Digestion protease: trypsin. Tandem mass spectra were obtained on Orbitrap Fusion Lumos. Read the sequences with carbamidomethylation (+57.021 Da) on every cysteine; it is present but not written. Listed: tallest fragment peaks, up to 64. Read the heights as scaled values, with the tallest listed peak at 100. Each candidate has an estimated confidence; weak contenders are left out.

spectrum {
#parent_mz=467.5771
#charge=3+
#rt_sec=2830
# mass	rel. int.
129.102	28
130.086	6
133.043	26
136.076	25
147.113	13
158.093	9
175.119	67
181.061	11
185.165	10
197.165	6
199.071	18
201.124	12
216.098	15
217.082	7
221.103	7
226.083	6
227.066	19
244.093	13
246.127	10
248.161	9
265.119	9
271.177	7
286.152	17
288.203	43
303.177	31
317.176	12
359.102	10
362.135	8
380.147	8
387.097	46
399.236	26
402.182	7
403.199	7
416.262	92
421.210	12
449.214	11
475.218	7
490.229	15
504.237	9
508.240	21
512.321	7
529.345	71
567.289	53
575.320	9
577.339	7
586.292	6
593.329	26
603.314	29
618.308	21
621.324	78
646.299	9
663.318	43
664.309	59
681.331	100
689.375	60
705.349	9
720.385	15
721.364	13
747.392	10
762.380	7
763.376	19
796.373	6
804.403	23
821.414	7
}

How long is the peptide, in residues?
11 amino acid residues.

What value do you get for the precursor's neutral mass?
From (m/z − 1.00728) × 3 we get 1399.709 Da.

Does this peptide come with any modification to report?
No reportable modification.

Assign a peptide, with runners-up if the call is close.
KYESLVNTYQR
Est. probability: 99%
Runners-up: none found

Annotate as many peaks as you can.
175.119 = y1 +R | 303.177 = y2 +Q | 567.289 = y4 +TY | 681.331 = y5 +N | 421.210 = b3 +KYE | 508.240 = b4 +S | 621.324 = b5 +L | 158.093 = y1-NH3 | 286.152 = y2-NH3 | 449.214 = y3-NH3 | 663.318 = y5-H2O | 664.309 = y5-NH3 | 763.376 = y6-NH3 | 403.199 = b3-H2O | 490.229 = b4-H2O | 603.314 = b5-H2O | 593.329 = a5 | 199.071 = ES-H2O internal | 201.124 = SL internal | 216.098 = NT internal | 217.082 = ES internal | 265.119 = TY internal | 362.135 = YES-H2O internal | 380.147 = YES internal | 136.076 = Imm-Y

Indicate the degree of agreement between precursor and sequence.
Since the calculated m/z is 467.5771, the error works out to -0.1 ppm.

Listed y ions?
y1, y2, y4 and y5.

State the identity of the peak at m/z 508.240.
The ion b4 gives the peak at m/z 508.240; it corresponds to the first 4 residues (KYES), charge 1+.

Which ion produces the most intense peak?
m/z 681.331 represents y5, namely the last 5 residues (NTYQR), charge 1+.